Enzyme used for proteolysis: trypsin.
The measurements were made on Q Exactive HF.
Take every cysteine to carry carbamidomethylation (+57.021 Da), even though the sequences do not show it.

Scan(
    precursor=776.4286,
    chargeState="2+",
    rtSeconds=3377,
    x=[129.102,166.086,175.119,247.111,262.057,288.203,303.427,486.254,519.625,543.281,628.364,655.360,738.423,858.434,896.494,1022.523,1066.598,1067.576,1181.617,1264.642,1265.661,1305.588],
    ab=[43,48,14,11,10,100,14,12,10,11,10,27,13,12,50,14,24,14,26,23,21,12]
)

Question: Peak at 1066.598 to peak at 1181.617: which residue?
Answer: The gap equals 115.019 and corresponds to aspartate (D), which has a residue mass of 115.027.

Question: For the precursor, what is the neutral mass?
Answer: In daltons, 1550.843, from (m/z − 1.00728) × 2.

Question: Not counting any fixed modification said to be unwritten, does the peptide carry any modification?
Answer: No reportable modification.

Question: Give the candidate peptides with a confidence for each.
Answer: LEKDGISAHVVDLR
Reliability: very strong

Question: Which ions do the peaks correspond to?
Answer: 175.119 = y_1, 288.203 = y_2, 738.423 = y_6, 896.494 = y_8, 1066.598 = y_10, 1181.617 = y_11, 655.360 = y_12(2+), 486.254 = b_4, 543.281 = b_5, 1264.642 = b_12

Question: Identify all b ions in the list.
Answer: b4, b5 and b12.

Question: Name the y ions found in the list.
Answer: y1, y2, y6, y8, y10, y11 and y12.

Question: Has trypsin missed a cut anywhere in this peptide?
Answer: The missed-cleavage count is 1, with no cut after K3.